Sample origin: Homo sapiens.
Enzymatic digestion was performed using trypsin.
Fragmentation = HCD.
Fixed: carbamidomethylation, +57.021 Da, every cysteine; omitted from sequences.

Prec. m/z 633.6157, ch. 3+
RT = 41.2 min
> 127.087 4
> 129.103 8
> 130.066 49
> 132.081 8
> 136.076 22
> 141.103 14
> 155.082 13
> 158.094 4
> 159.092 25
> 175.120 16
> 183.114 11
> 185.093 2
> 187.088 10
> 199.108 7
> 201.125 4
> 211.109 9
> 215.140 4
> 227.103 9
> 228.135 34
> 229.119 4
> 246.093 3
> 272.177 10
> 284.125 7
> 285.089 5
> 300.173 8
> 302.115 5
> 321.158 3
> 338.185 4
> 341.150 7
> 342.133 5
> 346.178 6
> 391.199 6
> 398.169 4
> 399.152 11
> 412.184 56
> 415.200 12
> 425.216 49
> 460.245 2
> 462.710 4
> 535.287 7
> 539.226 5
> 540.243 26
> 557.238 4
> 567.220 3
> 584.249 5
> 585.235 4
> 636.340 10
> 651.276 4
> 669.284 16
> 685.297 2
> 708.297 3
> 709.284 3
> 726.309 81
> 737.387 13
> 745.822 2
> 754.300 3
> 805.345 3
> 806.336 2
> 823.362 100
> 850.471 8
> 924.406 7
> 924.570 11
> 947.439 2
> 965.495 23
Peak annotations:
175.12,y1
338.19,y2
425.22,y3
540.24,y4
669.28,y5
726.31,y6
823.36,y7
412.18,y7++
924.41,y8
462.71,y8++
228.14,b2
391.20,b3
158.09,y1-NH3
321.16,y2-NH3
651.28,y5-H2O
708.30,y6-H2O
709.28,y6-NH3
805.35,y7-H2O
806.34,y7-NH3
745.82,y13-H2O++
211.11,b2-NH3
127.09,PG-CO internal
155.08,PG internal
199.11,TP internal
227.10,PE internal
284.13,PGE internal
342.13,PEN[Deamidated] internal
399.15,PEN[Deamidated]G internal
585.24,PEN[Deamidated]GW internal
136.08,imm. Y
159.09,imm. W
Top candidate: LNYPEN[Deamidated]GWTPGEDSYR
How sure: 95%
Lower-ranked matches: n/a
Modified residues: deamidation on N6
Monoisotopic mass: 1897.8119 Da
Share of listed intensity explained: 66%
Backbone bonds with an ion: 10 of 15
Precursor neutral mass: 1897.825 Da